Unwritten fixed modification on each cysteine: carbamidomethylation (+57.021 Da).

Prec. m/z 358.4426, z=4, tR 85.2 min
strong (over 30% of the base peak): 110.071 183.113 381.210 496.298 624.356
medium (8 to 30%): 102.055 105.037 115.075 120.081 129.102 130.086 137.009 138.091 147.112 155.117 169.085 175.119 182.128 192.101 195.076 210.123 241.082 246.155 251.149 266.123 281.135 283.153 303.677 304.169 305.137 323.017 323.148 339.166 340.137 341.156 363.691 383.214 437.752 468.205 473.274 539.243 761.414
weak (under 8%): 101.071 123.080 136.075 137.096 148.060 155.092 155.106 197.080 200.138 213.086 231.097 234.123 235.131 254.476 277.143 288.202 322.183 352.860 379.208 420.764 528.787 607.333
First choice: QVEEALHQLHAR - confident
Modified residues: none; Precursor error: -0.9 ppm; Explained intensity: 51%; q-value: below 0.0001; Measured neutral mass: 1429.741 Da
Annotated peaks: 175.119: y1 | 246.155: y2 | 383.214: y3 | 496.298: y4 | 624.356: y5 | 761.414: y6 | 381.210: y6 2+ | 254.476: y6 3+ | 437.752: y7 2+ | 473.274: y8 2+ | 607.333: y5-NH3 | 304.169: y5-NH3 2+ | 528.787: y9-H2O 2+ | 210.123: b2-H2O | 339.166: b3-H2O | 468.205: b4-H2O | 539.243: b5-H2O | 101.071: a1 | 200.138: a2 | 251.149: internal LH | 266.123: internal HQ | 379.208: internal LHQ | 102.055: imm(E) | 110.071: imm(H)

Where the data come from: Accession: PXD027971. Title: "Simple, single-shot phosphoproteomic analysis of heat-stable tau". Species listed for the study: Macaca mulatta and Rattus norvegicus. Conditions of this sample: material: dorsolateral prefrontal cortex; time: 19.5 years of age; age group: aged, low tau phosphorylation; extract: heat-stable fraction, total lysate (unenriched). Cleavage enzyme: trypsin. The peptides were measured on Q Exactive.